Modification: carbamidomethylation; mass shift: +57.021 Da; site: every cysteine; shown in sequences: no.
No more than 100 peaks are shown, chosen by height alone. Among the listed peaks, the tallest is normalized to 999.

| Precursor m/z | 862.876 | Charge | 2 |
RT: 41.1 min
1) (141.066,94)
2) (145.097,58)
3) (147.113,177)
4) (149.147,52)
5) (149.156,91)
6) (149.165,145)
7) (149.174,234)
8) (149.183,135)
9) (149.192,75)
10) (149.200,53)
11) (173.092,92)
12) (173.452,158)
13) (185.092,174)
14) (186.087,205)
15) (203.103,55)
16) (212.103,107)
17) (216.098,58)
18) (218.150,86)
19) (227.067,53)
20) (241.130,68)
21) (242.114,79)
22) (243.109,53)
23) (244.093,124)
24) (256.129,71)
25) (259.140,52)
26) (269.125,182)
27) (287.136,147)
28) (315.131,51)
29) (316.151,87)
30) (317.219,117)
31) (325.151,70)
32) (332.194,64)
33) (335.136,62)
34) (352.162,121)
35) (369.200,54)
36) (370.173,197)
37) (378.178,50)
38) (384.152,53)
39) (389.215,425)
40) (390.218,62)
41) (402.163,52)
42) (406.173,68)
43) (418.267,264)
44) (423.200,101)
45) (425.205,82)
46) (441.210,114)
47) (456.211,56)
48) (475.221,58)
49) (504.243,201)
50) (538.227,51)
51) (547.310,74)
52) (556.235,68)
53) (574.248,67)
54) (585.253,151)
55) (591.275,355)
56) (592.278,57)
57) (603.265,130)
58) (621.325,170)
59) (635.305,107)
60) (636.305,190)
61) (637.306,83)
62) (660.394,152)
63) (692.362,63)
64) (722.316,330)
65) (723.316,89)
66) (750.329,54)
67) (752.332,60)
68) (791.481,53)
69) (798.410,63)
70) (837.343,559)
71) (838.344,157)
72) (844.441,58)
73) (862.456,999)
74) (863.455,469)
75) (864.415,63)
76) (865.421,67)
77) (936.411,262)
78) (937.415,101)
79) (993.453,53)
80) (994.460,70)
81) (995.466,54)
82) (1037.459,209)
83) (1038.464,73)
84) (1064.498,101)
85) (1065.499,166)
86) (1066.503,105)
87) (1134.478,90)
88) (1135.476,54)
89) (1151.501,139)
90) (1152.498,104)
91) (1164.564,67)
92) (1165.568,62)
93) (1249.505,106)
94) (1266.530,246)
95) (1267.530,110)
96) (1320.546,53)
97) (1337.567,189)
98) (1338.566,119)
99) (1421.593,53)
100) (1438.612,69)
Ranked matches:
1. GGATTADNTVDMSDGNAK [99%]
Molecular formula: C66H109N21O31S
Calculated monoisotopic mass: 1723.7319 Da
Intensity explained: 49%
Bond coverage: 15 of 17
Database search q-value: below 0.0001
Protein: Outer membrane autotransporter barrel domain protein (HMPREF0397_1639, D5REK4)
Residues the ladder does not order: G1-A3
Peak identities: [(837.343, "y8"), (389.215, "y4"), (591.275, "y6"), (722.316, "y7"), (936.411, "y9"), (1266.530, "y12"), (1037.459, "y10"), (186.087, "b3"), (504.243, "y5"), (370.173, "b5-H2O"), (1337.567, "y13"), (269.125, "b4-H2O"), (147.113, "y1"), (185.092, "internal-TT-H2O"), (838.344, "y8 isotope"), (287.136, "b4"), (1151.501, "y11"), (1338.566, "y13 isotope"), (441.210, "b6-H2O"), (1267.530, "y12 isotope"), (1249.505, "y12-NH3"), (1152.498, "y11 isotope"), (937.415, "y9 isotope"), (173.092, "internal-AT"), (1134.478, "b12"), (723.316, "y7 isotope"), (316.151, "internal-TVD"), (218.150, "y2"), (1038.464, "y10 isotope"), (1438.612, "y14"), (556.235, "b7-H2O"), (574.248, "b7"), (332.194, "y3"), (390.218, "y4 isotope"), (216.098, "internal-NT"), (145.097, "internal-AT-CO"), (592.278, "y6 isotope"), (203.103, "internal-TT"), (1135.476, "b12 isotope"), (1320.546, "y13-NH3"), (243.109, "internal-GNA"), (1421.593, "y14-NH3"), (402.163, "internal-TADN"), (259.140, "a4")]

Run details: The sample analysed here came from Fusobacterium nucleatum subsp. nucleatum ATCC 23726. Sample conditions: strain: ATCC 23726; material: cells; genome: NZ_CP028109.1. Proteins were subjected to digestion with trypsin. Instrument used: Orbitrap Fusion. Fragmentation used: HCD.